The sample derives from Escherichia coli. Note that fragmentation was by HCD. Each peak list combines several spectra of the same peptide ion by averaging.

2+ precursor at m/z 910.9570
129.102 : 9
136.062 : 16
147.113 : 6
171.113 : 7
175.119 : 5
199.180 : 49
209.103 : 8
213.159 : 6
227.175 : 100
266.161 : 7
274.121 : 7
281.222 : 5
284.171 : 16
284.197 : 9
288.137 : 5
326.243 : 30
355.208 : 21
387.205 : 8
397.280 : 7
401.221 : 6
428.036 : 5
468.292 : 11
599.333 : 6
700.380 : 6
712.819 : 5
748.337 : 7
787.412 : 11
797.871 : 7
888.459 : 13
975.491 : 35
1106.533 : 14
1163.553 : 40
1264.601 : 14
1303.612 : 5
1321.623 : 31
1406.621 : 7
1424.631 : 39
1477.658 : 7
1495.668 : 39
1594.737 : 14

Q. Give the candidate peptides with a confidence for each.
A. ILVACGTGMSTSTMIAHK (99%)

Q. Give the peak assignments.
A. 129.10 (y1-18) | 147.11 (y1) | 171.11 (internal-VA) | 199.18 (a2) | 209.10 (internal-AH) | 213.16 (internal-LV) | 227.18 (b2) | 266.16 (y2-18) | 274.12 (internal-VAC) | 284.17 (y2) | 284.20 (internal-LVA) | 326.24 (b3) | 355.21 (y3) | 387.21 (internal-LVAC) | 397.28 (b4) | 468.29 (y4) | 599.33 (y5) | 700.38 (y6) | 712.82 (y14(2+)) | 748.34 (y15(2+)) | 787.41 (y7) | 797.87 (y16(2+)) | 888.46 (y8) | 975.49 (y9) | 1106.53 (y10) | 1163.55 (y11) | 1264.60 (y12) | 1303.61 (y13-18) | 1321.62 (y13) | 1406.62 (y14-18) | 1424.63 (y14) | 1477.66 (y15-18) | 1495.67 (y15) | 1594.74 (y16)

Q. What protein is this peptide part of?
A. Putative phosphotransferase enzyme IIB component SgcB (sgcB, P58035), residues 4 to 21.